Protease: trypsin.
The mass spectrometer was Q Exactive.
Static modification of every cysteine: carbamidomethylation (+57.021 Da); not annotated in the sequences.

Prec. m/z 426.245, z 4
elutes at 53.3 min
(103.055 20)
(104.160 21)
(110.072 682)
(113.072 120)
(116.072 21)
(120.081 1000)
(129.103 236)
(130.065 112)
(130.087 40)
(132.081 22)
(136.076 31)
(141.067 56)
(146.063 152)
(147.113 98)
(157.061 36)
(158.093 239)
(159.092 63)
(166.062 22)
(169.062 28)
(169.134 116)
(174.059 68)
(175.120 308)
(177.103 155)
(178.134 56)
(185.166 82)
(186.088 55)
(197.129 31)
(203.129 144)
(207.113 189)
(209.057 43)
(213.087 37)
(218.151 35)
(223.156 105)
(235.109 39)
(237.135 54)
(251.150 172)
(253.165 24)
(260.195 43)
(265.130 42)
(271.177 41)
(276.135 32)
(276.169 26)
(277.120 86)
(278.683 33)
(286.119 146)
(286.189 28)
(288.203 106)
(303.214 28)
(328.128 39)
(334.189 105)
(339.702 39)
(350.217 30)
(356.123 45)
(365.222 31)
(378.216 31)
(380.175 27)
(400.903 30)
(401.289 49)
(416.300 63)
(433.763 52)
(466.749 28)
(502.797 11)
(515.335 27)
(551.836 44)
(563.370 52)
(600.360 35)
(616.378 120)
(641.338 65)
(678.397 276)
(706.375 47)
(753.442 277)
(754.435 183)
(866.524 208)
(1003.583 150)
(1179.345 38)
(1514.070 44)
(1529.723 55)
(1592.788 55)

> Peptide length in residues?
The peptide has 15 residues.

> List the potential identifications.
NAGFIPVHLHTNILR, probability 0.99

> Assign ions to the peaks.
110.072	imm H
120.081	imm F
158.093	a2
169.062	b2-NH3
169.134	internal-PV-CO
175.120	y1
186.088	b2
197.129	internal-PV
223.156	internal-HL-CO
237.135	internal-VH
251.150	internal-HL
271.177	y2-NH3
276.135	internal-AGF
288.203	y2
334.189	internal-PVH
401.289	y3
433.763	y7(2+)
466.749	b9-NH3(2+)
515.335	y4
551.836	y9(2+)
600.360	y10(2+)
616.378	y5
753.442	y6
866.524	y7
1003.583	y8

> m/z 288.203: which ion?
m/z 288.203 is identified as y2, representing the last 2 residues (LR), charge 1+.

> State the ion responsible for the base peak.
m/z 120.081: imm F, the immonium ion of phenylalanine.